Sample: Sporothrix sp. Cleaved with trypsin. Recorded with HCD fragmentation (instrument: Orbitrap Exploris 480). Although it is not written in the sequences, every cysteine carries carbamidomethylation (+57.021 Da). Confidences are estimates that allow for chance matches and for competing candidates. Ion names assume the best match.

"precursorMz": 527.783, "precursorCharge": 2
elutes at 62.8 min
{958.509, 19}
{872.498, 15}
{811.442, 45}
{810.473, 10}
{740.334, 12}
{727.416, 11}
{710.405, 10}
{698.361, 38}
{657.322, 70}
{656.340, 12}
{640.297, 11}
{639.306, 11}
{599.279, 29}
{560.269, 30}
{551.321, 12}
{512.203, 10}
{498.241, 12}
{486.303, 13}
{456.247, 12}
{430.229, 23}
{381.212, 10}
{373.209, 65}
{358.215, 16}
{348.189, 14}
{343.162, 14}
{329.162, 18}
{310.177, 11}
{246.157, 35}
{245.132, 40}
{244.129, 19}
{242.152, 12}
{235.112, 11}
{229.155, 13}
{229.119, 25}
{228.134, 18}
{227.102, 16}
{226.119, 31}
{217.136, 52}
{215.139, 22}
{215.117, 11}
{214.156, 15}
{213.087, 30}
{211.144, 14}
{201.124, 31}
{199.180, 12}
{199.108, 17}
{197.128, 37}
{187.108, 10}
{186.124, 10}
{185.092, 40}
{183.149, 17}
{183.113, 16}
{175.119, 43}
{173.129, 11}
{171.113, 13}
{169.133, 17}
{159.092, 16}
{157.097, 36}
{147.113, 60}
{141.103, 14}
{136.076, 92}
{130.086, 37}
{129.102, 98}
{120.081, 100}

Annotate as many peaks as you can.
147.113: y1 +K; 310.177: y2 +Y; 381.212: y3 +A; 551.321: y5 +AV; 242.152: b2 +QL; 129.102: y1-H2O; 130.086: y1-NH3; 656.340: b6-H2O; 657.322: b6-NH3; 214.156: a2; 120.081: F immonium; 136.076: Y immonium

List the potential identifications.
1) QLDFAVAYK [0.98]

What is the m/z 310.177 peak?
Ion: y2. m/z: 310.177. Corresponds to the last 2 residues (YK), charge 1+.